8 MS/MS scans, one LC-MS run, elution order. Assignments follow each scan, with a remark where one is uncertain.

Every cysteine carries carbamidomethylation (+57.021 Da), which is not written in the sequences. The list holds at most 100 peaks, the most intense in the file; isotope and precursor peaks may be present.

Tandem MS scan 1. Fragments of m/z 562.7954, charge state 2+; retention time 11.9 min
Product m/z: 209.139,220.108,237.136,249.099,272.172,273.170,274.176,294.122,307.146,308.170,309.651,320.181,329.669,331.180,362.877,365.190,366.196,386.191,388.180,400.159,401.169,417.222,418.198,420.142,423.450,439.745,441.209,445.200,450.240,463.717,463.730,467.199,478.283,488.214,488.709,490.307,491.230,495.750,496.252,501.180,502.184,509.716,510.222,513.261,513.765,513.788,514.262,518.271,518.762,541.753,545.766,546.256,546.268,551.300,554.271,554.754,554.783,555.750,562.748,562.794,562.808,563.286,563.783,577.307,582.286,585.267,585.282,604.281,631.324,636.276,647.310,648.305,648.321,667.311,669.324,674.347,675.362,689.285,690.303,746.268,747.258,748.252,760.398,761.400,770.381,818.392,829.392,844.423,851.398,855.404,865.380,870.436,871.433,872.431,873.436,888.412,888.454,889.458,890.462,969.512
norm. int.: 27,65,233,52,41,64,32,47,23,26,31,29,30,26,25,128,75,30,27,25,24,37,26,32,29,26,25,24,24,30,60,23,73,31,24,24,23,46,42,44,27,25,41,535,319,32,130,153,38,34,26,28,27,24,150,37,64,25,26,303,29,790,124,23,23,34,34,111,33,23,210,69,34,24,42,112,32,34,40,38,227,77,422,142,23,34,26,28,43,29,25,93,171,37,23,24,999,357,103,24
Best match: VHQLETQNR - 0.99
Ion assignments:
209.139 a2+
237.136 b2+
365.190 b3+
417.222 y3+
478.283 b4+
513.261 y8++
513.765 y8++ 13C
514.262 y8++ 13C2
518.271 y4+
562.794 precursor++
647.310 y5+
760.398 y6+
761.400 y6+ 13C
870.436 y7-H2O+
871.433 y7-NH3+
872.431 y7-NH3+ 13C
873.436 y7-NH3+ 13C2
888.454 y7+
889.458 y7+ 13C
890.462 y7+ 13C2

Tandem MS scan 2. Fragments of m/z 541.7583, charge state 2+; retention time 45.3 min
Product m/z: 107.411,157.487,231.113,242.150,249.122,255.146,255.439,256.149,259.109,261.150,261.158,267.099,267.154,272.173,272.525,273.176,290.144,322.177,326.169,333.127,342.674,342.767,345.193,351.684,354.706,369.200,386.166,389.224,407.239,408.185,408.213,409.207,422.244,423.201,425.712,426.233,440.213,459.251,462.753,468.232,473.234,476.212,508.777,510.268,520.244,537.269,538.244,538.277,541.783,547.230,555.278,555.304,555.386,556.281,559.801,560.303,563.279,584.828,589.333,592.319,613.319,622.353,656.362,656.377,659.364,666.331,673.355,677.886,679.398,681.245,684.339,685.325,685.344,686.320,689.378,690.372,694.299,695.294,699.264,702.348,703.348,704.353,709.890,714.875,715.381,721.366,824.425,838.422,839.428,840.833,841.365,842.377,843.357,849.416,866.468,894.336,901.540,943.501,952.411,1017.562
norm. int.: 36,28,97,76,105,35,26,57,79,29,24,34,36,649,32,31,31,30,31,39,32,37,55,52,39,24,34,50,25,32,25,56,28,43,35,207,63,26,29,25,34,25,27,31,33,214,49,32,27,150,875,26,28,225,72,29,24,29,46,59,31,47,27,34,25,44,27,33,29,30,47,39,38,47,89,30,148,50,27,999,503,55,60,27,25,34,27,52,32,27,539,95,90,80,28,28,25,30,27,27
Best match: LQFFCDPR - 0.95
Ion assignments:
242.150 b2+
255.146 y2-NH3+
272.173 y2+
273.176 y2+ 13C
389.224 b3+
423.201 internal QFF
476.212 y7-H2O++
547.230 y4+
694.299 y5+
841.365 y6+
952.411 y7-NH3+

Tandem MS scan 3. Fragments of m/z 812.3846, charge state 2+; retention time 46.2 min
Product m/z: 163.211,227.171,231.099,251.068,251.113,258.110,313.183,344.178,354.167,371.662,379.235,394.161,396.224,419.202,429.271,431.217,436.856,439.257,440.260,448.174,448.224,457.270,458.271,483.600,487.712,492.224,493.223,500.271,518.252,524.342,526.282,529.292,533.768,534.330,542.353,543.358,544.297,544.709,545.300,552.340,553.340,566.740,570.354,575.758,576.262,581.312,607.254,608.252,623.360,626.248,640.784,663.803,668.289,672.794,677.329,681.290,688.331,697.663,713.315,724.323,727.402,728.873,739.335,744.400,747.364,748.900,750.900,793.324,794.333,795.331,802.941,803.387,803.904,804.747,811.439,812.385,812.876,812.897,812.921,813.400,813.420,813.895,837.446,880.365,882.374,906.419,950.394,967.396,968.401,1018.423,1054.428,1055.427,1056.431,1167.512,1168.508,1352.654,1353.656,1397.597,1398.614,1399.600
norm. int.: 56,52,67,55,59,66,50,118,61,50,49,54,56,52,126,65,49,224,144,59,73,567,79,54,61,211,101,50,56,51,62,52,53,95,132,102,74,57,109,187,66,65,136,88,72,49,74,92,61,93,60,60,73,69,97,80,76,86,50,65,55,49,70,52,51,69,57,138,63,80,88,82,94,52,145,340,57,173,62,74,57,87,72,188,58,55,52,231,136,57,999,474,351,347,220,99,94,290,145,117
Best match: LLTEISSSWDGCQK - 0.99
Ion assignments:
227.171 b2+
231.099 internal TE
429.271 a4+
431.217 internal TEIS
439.257 b4-H2O+
457.270 b4+
458.271 b4+ 13C
492.224 y4+
493.223 y4+ 13C
542.353 a5+
552.340 b5-H2O+
553.340 b5-H2O+ 13C
570.354 b5+
575.758 y10-NH3++
576.262 y10-NH3++ 13C
607.254 y5+
744.400 b7+
793.324 y6+
794.333 y6+ 13C
803.387 precursor-H2O++
812.385 precursor++
880.365 y7+
967.396 y8+
968.401 y8+ 13C
1054.428 y9+
1055.427 y9+ 13C
1056.431 y9+ 13C2
1167.512 y10+
1168.508 y10+ 13C
1397.597 y12+

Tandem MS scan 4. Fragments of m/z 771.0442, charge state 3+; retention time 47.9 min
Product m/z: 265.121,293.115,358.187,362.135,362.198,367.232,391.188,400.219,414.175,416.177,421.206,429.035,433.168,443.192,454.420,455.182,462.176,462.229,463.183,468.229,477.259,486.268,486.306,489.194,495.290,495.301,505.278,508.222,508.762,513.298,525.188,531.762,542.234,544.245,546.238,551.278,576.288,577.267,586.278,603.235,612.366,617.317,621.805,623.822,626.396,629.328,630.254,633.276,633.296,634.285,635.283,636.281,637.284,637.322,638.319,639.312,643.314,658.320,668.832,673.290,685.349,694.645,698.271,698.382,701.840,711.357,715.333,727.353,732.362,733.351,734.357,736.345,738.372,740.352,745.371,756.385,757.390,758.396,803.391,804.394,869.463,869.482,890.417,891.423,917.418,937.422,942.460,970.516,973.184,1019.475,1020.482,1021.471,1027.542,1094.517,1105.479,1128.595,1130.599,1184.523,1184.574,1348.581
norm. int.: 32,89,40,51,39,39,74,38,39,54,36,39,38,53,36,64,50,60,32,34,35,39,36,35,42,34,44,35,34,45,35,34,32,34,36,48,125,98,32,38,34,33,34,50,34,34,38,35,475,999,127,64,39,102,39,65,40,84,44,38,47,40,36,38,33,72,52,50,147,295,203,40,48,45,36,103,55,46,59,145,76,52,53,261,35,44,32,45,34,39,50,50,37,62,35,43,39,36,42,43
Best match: unknown

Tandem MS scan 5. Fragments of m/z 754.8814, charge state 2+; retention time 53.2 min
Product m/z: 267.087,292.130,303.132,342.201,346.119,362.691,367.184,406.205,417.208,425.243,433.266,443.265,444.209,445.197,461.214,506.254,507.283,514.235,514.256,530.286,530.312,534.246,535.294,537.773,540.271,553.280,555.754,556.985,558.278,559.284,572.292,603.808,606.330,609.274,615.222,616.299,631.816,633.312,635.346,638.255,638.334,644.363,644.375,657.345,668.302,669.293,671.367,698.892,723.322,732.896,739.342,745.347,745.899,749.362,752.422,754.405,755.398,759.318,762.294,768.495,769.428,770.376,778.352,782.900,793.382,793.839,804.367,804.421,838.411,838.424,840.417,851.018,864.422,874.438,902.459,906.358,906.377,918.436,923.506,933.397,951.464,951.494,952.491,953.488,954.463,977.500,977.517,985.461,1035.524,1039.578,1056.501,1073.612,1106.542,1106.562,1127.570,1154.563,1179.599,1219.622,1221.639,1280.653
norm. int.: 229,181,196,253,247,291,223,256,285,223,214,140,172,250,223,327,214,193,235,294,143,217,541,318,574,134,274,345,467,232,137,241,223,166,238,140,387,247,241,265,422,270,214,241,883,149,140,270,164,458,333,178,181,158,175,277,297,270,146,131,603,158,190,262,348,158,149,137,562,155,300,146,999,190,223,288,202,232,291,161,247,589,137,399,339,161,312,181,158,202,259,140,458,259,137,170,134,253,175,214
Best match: VETDIIVADFSSGR - 0.99
Ion assignments:
406.205 y4+
445.197 b4+
530.286 a5+
540.271 b5-H2O+
553.280 y5+
558.278 b5+
559.284 b5+ 13C
631.816 y12-H2O++
668.302 y6+
671.367 b6+
739.342 y7+
752.422 b7-H2O+
838.411 y8+
951.494 y9+
952.491 y9+ 13C
1179.599 y11+
1280.653 y12+

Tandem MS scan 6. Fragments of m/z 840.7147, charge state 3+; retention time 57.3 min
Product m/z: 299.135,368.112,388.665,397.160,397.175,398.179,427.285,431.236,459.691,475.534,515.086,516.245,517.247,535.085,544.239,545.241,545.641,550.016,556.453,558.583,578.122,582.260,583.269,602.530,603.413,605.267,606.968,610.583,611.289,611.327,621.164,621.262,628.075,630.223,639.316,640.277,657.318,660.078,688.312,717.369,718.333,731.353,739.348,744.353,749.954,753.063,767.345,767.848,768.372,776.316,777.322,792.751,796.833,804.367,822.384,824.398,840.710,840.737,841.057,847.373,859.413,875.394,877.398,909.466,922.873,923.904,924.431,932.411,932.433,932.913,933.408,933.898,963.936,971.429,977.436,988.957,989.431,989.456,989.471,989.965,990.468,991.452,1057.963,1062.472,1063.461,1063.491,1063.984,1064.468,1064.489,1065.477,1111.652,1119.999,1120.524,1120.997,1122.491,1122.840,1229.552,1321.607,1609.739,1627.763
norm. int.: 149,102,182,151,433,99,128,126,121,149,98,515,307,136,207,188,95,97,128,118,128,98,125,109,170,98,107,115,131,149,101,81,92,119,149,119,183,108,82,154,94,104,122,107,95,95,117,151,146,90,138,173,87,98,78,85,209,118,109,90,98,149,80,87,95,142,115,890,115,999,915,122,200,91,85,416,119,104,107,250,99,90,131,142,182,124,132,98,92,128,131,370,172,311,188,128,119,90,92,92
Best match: [-17.0265]-QAVDFLSNEGHIYSTVDDDHFK - 0.90
Ion assignments:
388.665 y6++
397.175 b4+
398.179 b4+ 13C
431.236 y3+
516.245 a5+
517.247 a5+ 13C
544.239 b5+
582.260 b11-H2O++
605.267 y10-NH3++
639.316 b6-H2O+
657.318 b6+
744.353 b7+
767.345 y13++
767.848 y13++ 13C
776.316 y6+
840.710 precursor+++
875.394 y7+
923.904 y16-NH3++
932.411 y16++
932.913 y16++ 13C
933.408 y16++ 13C2
988.957 y17++
989.456 y17++ 13C
1062.472 y18++
1063.461 y9+
1064.468 y9+ 13C
1065.477 y9+ 13C2
1119.999 y19++
1321.607 y11-H2O+
1627.763 b15-H2O+

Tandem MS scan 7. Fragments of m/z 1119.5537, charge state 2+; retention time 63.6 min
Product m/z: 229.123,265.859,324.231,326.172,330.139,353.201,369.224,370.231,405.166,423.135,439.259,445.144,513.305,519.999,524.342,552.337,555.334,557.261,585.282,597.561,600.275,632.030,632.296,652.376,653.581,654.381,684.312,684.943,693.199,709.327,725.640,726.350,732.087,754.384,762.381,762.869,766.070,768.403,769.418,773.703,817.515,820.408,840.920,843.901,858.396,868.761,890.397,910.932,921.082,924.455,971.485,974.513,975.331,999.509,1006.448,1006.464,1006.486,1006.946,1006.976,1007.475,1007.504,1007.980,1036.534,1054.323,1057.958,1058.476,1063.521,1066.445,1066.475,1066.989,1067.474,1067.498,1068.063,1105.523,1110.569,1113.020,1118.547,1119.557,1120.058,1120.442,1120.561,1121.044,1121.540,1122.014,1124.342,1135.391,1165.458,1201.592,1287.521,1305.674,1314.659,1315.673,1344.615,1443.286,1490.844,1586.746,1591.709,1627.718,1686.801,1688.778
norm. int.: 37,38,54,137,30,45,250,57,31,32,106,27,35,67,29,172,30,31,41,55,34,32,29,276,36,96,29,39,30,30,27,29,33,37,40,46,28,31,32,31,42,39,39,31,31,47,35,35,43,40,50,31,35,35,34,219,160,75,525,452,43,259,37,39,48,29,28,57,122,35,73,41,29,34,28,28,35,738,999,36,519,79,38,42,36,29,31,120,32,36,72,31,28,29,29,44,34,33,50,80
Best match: LLPVEPCDLTEGFDPSVPPR - 0.90
Ion assignments:
324.231 b3+
326.172 internal PVE
369.224 y3+
370.231 y3+ 13C
439.259 internal LPVE
524.342 a5+
552.337 b5+
555.334 y5+
652.376 y6+
843.901 y15++
924.455 b8+
971.485 y9+
1006.464 y18++
1110.569 precursor-H2O++
1119.557 precursor++
1120.058 precursor++ 13C
1120.561 precursor++ 13C2
1201.592 y11+
1314.659 y12+
1315.673 y12+ 13C
1586.746 b14+
1686.801 y15+

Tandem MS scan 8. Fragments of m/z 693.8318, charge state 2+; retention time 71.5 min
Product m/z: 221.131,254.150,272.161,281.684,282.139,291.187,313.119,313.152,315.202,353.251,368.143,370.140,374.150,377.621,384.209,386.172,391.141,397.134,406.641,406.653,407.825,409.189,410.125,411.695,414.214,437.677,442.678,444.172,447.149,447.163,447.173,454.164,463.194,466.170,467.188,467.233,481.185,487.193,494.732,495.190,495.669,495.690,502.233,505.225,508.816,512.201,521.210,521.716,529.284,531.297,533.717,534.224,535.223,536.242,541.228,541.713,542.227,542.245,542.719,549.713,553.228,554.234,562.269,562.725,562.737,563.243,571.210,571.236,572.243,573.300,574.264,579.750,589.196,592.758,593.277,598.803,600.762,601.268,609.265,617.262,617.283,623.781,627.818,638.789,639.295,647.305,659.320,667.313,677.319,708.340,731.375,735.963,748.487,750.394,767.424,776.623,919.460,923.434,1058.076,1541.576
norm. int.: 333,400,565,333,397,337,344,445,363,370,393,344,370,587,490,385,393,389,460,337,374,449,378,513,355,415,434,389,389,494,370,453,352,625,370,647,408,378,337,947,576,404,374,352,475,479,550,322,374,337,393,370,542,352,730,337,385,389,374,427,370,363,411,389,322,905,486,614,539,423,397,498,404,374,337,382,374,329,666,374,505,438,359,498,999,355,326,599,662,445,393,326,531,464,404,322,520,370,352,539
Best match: unassigned

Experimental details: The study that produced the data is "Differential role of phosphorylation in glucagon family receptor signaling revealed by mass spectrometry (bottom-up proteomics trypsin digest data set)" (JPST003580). Species: Homo sapiens. The sample: strain: FreeStyle 293-F; material: cells; treatment: glucagon (1-29); dose: 1 µM; time: 10 min. Protease used: trypsin.